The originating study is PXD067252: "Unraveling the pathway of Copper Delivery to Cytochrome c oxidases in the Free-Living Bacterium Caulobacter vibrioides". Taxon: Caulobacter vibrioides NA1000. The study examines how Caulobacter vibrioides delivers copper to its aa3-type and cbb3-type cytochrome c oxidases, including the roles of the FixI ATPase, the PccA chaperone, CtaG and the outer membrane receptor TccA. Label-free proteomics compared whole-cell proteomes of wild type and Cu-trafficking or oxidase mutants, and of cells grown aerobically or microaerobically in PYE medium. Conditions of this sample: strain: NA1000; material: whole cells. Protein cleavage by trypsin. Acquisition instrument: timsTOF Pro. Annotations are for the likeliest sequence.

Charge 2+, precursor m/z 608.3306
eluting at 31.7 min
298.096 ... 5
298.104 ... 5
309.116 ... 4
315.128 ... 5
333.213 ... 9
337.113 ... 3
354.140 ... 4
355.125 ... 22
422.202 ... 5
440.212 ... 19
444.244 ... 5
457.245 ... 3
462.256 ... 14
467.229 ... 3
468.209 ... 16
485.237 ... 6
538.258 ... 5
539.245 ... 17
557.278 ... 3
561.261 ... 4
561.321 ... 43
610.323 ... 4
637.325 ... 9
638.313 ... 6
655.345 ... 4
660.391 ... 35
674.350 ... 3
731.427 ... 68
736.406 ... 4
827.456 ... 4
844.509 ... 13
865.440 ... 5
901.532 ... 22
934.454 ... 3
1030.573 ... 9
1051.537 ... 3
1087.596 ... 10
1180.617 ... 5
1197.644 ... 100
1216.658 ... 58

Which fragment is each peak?
333.213 [y3 +SVK]; 462.256 [y4 +E]; 561.321 [y5 +V]; 660.391 [y6 +V]; 731.427 [y7 +A]; 844.509 [y8 +L]; 901.532 [y9 +G]; 1030.573 [y10 +E]; 1087.596 [y11 +G]; 315.128 [b3 +QGE]; 485.237 [b5 +GL]; 655.345 [b7 +AV]; 444.244 [y4-18]; 298.104 [b3-17]; 354.140 [b4-18]; 355.125 [b4-17]; 467.229 [b5-18]; 468.209 [b5-17]; 538.258 [b6-18]; 539.245 [b6-17]; 637.325 [b7-18]; 638.313 [b7-17]; 736.406 [b8-18]; 865.440 [b9-18]; 1051.537 [b11-18]

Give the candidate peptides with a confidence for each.
QGEGLAVVESVK (0.99)

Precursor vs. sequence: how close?
We calculate m/z 608.3326, so the error is -3.3 ppm.